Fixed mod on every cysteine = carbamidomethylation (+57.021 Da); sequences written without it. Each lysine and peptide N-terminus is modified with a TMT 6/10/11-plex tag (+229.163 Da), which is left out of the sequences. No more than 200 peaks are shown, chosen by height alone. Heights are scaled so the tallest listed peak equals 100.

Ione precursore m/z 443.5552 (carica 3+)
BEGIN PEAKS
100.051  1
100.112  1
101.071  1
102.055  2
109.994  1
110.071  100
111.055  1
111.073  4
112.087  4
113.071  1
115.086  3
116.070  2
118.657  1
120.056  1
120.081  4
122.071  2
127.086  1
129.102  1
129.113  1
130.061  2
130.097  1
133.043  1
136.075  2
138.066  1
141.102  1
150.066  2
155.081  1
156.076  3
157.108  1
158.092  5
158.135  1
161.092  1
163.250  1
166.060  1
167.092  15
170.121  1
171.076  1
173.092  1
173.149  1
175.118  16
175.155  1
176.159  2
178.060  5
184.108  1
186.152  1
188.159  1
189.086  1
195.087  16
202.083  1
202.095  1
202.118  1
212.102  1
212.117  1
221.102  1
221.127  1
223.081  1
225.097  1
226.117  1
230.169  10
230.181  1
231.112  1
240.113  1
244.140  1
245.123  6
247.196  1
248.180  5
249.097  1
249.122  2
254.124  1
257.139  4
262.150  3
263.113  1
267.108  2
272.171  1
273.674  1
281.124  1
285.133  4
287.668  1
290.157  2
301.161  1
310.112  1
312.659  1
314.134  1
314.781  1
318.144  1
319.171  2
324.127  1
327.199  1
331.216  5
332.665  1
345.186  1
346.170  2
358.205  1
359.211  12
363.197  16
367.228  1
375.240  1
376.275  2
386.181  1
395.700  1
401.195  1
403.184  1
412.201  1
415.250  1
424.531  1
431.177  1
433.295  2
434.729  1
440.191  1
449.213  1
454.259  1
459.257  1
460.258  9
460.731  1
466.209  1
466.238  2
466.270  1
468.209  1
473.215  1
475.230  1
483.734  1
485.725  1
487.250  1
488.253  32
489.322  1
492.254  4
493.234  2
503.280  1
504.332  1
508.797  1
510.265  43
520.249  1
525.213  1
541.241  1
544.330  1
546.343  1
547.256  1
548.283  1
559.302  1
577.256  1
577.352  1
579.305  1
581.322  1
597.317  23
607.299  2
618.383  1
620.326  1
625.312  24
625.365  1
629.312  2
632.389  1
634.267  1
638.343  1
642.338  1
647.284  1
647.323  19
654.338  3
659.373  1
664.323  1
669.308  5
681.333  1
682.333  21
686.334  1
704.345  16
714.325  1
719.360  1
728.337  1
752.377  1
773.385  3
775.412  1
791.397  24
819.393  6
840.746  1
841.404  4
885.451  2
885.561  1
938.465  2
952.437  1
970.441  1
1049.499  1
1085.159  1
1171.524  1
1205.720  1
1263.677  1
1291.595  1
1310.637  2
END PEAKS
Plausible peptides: {"EEHGHFTSR": "99%"}
Elemental formula: C54[13C]4H86N17[15N]O18 | Error: -2.6 ppm | Intensity explained: 81% | Cleavages seen: 8 of 8 | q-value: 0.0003 | Species: Nematostella vectensis | Observed mass: 1327.644 Da | Residues the ladder does not order: none
Fragment ions: imm H 110.07, y4 510.27, b2 488.25, b3 625.31, a5 791.40, a3 597.32, b4 682.33, y5 647.32, y3 363.20, int HG 195.09, y6 704.35, y1 175.12, int HG-CO 167.09, b1 359.21, whole tag 230.17, a2 460.26, b5 819.39, y2-NH3 245.12, y1-NH3 158.09, a1 331.22, imm R-NH3 112.09, int HF-CO 257.14, y7 841.40, int HF 285.13, imm F 120.08, y4-H2O 492.25, imm H isotope 111.07, y2 262.15, a4 654.34, imm E 102.06, b3-H2O 607.30, y4-NH3 493.23, y3-NH3 346.17, int EH 267.11, y5-H2O 629.31, int FT 249.12, int FT-CO 221.13, b7-H2O 1049.50, y6-H2O 686.33, int TS 189.09, y8-H2O 952.44, int EH-H2O 249.10, int TS-H2O 171.08, b4-H2O 664.32, int FT-H2O 231.11, b6(2+) 483.73, y3-H2O 345.19, y1-H2O 157.11, y7-H2O(2+) 412.20, y8 970.44, y8(2+) 485.73, int TS-CO 161.09, int EHG 324.13, int HFT 386.18, b5-H2O(2+) 401.20, imm R 129.11, int HFTS 473.22, y2-H2O 244.14, b4-H2O(2+) 332.67

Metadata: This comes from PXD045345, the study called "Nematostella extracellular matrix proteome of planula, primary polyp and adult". The biological source of the sample is Nematostella vectensis. Experimental condition: material: decellularized mesoglea (extracellular matrix). enzyme=trypsin. Acquisition was done on Q Exactive.